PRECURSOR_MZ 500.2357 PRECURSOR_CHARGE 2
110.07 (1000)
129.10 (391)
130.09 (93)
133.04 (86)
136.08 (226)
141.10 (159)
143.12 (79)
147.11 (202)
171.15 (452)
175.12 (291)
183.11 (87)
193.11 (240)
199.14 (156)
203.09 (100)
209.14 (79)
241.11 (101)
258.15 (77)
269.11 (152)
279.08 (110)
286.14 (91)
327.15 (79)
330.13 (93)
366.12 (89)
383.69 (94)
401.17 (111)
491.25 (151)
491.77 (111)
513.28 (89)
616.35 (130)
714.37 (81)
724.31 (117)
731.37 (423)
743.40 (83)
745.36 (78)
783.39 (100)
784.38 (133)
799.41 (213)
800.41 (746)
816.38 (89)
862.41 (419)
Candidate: HMDEVVNR
Conf.: 99%
Molecular formula: C40H66N14O14S
Monoisotopic mass: 998.4604 Da
Intensity explained: 33%
Backbone bonds with an ion: 4 of 7
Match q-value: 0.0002
Ion assignments: 110.07 (imm. H); 175.12 (y1); 241.11 (a2); 269.11 (b2); 616.35 (y5); 731.37 (y6); 862.41 (y7)

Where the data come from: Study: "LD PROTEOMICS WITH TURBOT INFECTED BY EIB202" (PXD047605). Species: Scophthalmus maximus. Sample details: material: liver lipid droplets; time: 48 hours post-injection; treatment: PBS injection (control). Proteins were proteolysed with trypsin. Mass spectrometer Q Exactive HF, fragmentation HCD.